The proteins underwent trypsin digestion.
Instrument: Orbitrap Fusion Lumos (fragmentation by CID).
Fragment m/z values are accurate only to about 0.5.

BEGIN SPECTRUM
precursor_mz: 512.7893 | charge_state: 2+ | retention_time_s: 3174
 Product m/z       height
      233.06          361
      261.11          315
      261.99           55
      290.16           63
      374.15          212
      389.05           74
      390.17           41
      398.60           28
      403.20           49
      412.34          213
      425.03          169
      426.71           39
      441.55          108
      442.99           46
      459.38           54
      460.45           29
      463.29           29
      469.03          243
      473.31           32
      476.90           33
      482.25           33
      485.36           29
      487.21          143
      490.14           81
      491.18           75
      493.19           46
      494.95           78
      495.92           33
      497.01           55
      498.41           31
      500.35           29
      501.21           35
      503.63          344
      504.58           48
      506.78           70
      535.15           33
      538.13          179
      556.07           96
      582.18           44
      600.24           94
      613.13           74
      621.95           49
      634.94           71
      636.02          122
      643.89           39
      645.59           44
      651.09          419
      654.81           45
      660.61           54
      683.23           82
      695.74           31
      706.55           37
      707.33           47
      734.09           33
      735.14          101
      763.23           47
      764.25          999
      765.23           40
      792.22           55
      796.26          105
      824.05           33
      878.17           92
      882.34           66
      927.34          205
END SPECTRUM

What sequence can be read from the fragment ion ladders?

From precursor m/z 512.7893 and charge 2+, the neutral mass comes to 1023.564 Da.

The y ions, taken from the C-terminus, build up from water plus a proton (19.018):
y 425.03: +406.01 = an open gap
y 538.13: +113.10 = L/I
y 651.09: +112.96 = L/I
y 764.25: +113.16 = L/I
y 927.34: +163.09 = Y
Spacing between the final y ion and MH+: 97.23 = P

The b ions, taken from the N-terminus, build up from a proton (1.007):
b2 261.11: +260.10 = a gap that fits E + M, or F + L/I, or L/I + M(+15.99), or P + Y (order open)
b3 374.15: +113.04 = L/I
b4 487.21: +113.06 = L/I
b5 600.24: +113.03 = L/I
b6 763.23: +162.99 = Y
b7 878.17: +114.94 = D
Remainder from the last b ion to MH+ minus water: 128.39 = K/Q

The peptide assignment is PYILIYDK, for which the calculated mass is 1023.564 Da. Note that the steps do not separate L from I or K from Q.

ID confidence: 0.99
Fragment matches: 764.25: y6, 651.09: y5, 233.06: a2, 503.63: precursor-H2O²⁺, 261.11: b2, 469.03: b4-H2O, 374.15: b3, 927.34: y7, 538.13: y4, 425.03: y3, 487.21: b4, 600.24: b5, 878.17: b7, 763.23: b6, 582.18: b5-H2O, 765.23: y6 iso1